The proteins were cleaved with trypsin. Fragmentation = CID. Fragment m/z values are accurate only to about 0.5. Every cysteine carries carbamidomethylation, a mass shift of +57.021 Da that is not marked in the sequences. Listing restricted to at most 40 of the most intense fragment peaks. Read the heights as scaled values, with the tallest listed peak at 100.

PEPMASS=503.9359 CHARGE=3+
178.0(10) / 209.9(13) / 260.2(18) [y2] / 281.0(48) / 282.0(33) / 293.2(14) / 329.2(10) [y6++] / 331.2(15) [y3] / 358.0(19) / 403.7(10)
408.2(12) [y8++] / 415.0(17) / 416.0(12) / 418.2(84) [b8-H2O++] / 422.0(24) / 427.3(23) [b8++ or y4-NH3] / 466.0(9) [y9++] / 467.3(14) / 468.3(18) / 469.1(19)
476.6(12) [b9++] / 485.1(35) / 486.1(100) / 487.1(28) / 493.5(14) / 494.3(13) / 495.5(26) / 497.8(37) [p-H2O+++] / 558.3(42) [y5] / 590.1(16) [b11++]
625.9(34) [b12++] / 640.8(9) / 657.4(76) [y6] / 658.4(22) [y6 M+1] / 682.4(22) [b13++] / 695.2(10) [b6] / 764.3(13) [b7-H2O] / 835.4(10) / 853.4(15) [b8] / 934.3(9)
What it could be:
1) VADFFDSAVNLALK (probable)
Molecular formula: C70H108N16O21; Calculated monoisotopic mass: 1508.7875 Da; Precursor mass error: -1.1 ppm; Bond coverage: 7 of 13; Precursor neutral mass: 1508.786 Da; Order not fixed by the main ion series: V1-F5, S7-A8, N10-L11